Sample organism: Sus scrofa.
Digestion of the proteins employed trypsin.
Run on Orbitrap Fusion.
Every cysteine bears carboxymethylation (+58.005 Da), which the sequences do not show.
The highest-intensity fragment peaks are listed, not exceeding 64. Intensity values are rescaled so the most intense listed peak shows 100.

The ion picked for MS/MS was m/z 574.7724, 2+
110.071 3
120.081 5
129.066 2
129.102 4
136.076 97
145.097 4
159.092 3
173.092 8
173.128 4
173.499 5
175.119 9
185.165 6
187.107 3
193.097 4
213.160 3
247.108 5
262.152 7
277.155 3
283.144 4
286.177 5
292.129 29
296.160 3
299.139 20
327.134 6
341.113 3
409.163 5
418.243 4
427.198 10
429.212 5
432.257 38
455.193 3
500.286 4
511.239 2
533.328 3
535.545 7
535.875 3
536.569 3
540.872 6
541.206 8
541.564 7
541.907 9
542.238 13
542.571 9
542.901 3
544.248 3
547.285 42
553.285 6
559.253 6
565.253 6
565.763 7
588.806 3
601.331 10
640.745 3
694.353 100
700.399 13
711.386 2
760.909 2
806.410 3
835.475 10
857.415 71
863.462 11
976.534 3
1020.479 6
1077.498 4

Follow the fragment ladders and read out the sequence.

The precursor's neutral mass is 1147.530 Da, given m/z 574.7724 and charge 2+.

In the y series, reading runs from the C-terminus and begins at water plus a proton (19.018):
y1 175.119: +156.101 = R
y2 262.152: +87.033 = S
y4 432.257: +170.105 = perhaps A + V, or G + L/I (order unknown)
y5 547.285: +115.028 = D
y6 694.353: +147.068 = F
y7 857.415: +163.062 = Y
y8 1020.479: +163.064 = Y
y9 1077.498: +57.019 = G
Subtracting the last y ion from MH+: 71.04 = A

Series: b; read from: N-terminus; start: a proton (1.007):
b(n) 129.066: +128.059 = perhaps Q, or A + G (order unknown)
b(n) 292.129: +163.063 = Y
b(n) 455.193: +163.064 = Y

Combined: AGYYFD(170.105 Da)SR. These steps give only the mass of each gap.

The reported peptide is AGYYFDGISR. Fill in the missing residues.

- GI: calculated 170.106, observed 170.105
Peptide mass: 1147.530 Da (calculated).

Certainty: secure
What each peak is:
175.119  y1
262.152  y2
432.257  y4
547.285  y5
694.353  y6
857.415  y7
429.212  y7++
1020.479  y8
1077.498  y9
129.066  b2
292.129  b3
455.193  b4
427.198  a4
565.763  prec-H2O++
299.139  int YY-CO
327.134  int YY
120.081  imm(F)
136.076  imm(Y)